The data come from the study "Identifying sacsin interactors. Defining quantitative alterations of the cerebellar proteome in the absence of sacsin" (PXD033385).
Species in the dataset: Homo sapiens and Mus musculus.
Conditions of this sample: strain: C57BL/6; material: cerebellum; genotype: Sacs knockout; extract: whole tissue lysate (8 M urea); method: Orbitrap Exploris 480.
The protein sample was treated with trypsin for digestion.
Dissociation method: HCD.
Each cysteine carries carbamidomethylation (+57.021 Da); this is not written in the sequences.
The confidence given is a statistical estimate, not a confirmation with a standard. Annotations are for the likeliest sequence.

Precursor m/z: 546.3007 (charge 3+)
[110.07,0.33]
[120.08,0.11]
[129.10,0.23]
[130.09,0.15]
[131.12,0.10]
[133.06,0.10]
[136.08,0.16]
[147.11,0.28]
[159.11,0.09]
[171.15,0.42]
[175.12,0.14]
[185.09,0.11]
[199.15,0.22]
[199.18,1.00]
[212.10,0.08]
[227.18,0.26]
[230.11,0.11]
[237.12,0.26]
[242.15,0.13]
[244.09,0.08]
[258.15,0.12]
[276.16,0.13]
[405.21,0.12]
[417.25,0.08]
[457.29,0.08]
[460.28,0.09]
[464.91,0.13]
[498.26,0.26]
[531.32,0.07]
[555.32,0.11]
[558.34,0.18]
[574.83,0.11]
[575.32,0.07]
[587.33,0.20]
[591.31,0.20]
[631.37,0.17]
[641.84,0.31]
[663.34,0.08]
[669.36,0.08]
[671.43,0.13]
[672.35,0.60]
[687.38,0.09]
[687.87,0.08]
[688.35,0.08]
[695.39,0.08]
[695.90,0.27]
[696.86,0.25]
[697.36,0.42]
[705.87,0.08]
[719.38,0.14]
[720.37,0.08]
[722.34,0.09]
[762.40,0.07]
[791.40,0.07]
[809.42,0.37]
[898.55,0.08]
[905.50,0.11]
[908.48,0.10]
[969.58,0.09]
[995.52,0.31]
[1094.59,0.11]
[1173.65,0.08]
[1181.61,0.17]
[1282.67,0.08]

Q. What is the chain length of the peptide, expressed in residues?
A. A total of 15 residues.

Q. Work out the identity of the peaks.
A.
- imm(H), 110.07
- y1-H2O, 129.10
- y1-NH3, 130.09
- y1, 147.11
- a2, 199.18
- QT-H2O internal, 212.10
- b2, 227.18
- QT internal, 230.11
- LQ internal, 242.15
- y2-H2O, 258.15
- y2, 276.16
- y7++, 405.21
- y4, 460.28
- y9++, 498.26
- y11++, 591.31
- y12++, 641.84
- y6, 672.35
- y13-H2O++, 696.86
- y13-NH3++, 697.36
- y13++, 705.87
- y14++, 762.40
- y7-H2O, 791.40
- y7, 809.42
- y8, 908.48
- y9, 995.52
- y10, 1094.59
- y11, 1181.61
- y12, 1282.67

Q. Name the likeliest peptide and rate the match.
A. LLQTSVSVHPDAIEK - high

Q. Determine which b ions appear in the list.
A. b2.